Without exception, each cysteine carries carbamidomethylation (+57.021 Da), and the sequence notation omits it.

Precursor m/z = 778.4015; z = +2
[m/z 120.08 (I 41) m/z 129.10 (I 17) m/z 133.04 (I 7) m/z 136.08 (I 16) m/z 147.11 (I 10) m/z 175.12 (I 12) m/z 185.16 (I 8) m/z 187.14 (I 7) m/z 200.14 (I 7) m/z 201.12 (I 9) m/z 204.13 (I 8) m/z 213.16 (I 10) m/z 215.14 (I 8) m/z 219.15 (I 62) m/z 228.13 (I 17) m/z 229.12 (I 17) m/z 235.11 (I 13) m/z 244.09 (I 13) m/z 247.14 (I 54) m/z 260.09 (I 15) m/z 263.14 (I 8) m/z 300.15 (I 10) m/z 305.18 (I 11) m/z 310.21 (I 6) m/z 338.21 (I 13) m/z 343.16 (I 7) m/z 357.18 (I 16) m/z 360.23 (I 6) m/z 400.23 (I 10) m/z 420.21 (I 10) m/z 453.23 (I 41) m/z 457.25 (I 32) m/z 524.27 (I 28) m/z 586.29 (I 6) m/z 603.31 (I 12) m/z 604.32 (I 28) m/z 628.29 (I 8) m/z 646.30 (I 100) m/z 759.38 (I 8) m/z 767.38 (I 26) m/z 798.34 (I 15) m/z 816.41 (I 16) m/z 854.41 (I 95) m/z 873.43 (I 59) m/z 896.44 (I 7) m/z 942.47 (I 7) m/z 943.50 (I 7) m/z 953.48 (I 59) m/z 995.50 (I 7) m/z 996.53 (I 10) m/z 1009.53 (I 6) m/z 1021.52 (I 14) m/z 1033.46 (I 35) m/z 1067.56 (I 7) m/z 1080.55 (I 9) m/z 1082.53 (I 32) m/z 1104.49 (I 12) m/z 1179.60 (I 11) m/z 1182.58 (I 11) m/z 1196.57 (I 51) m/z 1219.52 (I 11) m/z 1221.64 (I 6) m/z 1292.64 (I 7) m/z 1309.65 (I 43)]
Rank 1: FVLNEVSYFGPGAR - 0.99
Formula: C73H106N18O20
Mass error: +3.4 ppm
Intensity explained: 55%
Backbone bonds with an ion: 10 of 13
Order not fixed by the main ion series: F1-V2, P11-A13
Marked peaks: 120.08 -> imm F, 136.08 -> imm Y, 175.12 -> y1, 185.16 -> int VL-CO, 200.14 -> int LN-CO, 201.12 -> int EV-CO, 213.16 -> int VL, 219.15 -> a2, 228.13 -> int LN, 229.12 -> int EV, 244.09 -> int NE, 247.14 -> b2, 343.16 -> int NEV, 357.18 -> int LNE, 360.23 -> b3, 400.23 -> y4, 457.25 -> y5, 586.29 -> b5-NH3, 603.31 -> b5, 604.32 -> y6, 767.38 -> y7, 854.41 -> y8, 953.48 -> y9, 1082.53 -> y10, 1196.57 -> y11, 1292.64 -> b12-H2O, 1309.65 -> y12

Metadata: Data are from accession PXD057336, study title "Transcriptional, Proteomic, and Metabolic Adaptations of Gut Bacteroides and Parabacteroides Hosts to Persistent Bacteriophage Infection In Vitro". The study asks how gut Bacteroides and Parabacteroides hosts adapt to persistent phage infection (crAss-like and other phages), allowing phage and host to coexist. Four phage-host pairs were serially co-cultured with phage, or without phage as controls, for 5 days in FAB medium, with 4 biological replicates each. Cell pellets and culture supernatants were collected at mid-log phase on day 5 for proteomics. enzyme=trypsin. Instrument and fragmentation method: Orbitrap Exploris 480, HCD.